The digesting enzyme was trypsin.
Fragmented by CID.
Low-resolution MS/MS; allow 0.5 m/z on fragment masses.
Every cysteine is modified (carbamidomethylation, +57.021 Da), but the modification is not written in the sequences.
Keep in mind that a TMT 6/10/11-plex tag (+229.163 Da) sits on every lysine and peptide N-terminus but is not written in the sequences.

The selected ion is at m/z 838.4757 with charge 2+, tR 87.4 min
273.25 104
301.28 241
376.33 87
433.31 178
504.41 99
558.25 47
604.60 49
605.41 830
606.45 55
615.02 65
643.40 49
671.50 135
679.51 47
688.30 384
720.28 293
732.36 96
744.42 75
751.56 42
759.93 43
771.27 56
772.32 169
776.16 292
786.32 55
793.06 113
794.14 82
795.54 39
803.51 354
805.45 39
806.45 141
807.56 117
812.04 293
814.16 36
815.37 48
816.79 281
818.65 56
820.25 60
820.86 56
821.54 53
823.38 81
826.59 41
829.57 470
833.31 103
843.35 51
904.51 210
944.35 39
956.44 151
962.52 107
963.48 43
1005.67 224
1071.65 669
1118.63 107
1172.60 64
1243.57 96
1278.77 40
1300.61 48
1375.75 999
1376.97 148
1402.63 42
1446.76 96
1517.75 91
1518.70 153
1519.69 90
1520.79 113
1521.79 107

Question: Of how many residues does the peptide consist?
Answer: Length: 12 residues.

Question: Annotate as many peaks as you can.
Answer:
- 376.33: y1+ +K
- 433.31: y2+ +G
- 504.41: y3+ +A
- 605.41: y4+ +T
- 720.28: y5+ +D
- 833.31: y6+ +L
- 904.51: y7+ +A
- 1005.67: y8+ +T
- 1118.63: y9+ +L
- 1278.77: y10+ +C
- 1375.75: y11+ +P
- 688.30: y11++
- 301.28: b1+ +A
- 558.25: b3+ +PC
- 671.50: b4+ +L
- 772.32: b5+ +T
- 843.35: b6+ +A
- 956.44: b7+ +L
- 1071.65: b8+ +D
- 1172.60: b9+ +T
- 1243.57: b10+ +A
- 1300.61: b11+ +G
- 679.51: y11-H2O++
- 273.25: a1+
- 643.40: a4+
- 744.42: a5+
- 829.57: precursor-H2O++
- 606.45: y4+ 13C

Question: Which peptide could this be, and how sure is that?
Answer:
- APCLTALDTAGK: 99%

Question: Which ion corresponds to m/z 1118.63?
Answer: Ion: y9+. m/z: 1118.63. Corresponds to the last 9 residues (LTALDTAGK), charge 1+.

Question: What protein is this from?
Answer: Disco-interacting protein 2 homolog A (Dip2a, Q8BWT5), residues 301 to 312.

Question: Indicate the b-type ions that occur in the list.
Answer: b1, b3, b4, b5, b6, b7, b8, b9, b10 and b11.

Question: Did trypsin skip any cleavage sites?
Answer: No, none.